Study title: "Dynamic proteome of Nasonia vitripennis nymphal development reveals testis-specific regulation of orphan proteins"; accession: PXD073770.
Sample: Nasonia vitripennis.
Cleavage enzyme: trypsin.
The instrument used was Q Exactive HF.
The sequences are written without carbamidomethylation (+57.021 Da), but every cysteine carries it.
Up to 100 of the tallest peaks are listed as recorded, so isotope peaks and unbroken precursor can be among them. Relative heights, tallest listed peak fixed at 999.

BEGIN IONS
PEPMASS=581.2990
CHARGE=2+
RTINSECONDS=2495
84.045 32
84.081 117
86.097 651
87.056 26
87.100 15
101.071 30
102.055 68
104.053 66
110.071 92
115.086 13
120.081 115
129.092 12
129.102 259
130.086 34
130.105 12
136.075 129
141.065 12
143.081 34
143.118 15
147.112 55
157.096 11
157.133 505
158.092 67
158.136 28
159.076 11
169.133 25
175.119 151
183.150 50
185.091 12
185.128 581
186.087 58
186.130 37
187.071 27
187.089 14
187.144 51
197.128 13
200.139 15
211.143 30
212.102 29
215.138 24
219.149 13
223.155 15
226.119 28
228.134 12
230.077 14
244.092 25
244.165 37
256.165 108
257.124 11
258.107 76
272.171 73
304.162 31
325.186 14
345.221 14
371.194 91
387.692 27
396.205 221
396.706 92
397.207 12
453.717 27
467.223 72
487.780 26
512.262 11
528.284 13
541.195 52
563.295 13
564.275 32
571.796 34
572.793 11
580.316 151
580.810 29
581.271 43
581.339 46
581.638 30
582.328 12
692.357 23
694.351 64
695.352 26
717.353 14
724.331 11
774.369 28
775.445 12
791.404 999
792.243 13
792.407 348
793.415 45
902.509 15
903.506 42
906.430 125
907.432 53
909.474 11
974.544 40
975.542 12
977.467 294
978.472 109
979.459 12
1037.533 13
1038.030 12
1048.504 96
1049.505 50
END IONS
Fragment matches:
y1 +R 175.119
y2 +E 304.162
y3 +Y 467.223
y5 +NL 694.351
y6 +P 791.404
y6++ 396.205
y7 +D 906.430
y7++ 453.717
y8 +A 977.467
y9 +A 1048.504
b2 +LA 185.128
b3 +A 256.165
b4 +D 371.194
y1-NH3 158.092
y6-NH3++ 387.692
b6-H2O 564.275
a2 157.133
int(AA-CO) 115.086
int(AA) 143.081
int(AD-CO) 159.076
int(AD) 187.071
int(NL-CO) 200.139
int(PN) 212.102
int(NL) 228.134
int(AAD) 258.107
int(PNL) 325.186
imm E-H2O 84.045
imm L/I 86.097
imm N 87.056
imm E 102.055
imm Y 136.075
imm L/I isotope 87.100
a2 isotope 158.136
b2 isotope 186.130
y6++ isotope 396.706
y6++ 2nd isotope 397.207
y5 isotope 695.352
y6 isotope 792.407
y6 2nd isotope 793.415
y7 isotope 907.432
y8 isotope 978.472
y9 isotope 1049.505
Likeliest peptide: LAADPNLYER
ID confidence: 99%
Alternatives: none
Modified residues: none
Formula: C51H80N14O17
Monoisotopic mass: 1160.5826 Da
Bond coverage: 8 of 9
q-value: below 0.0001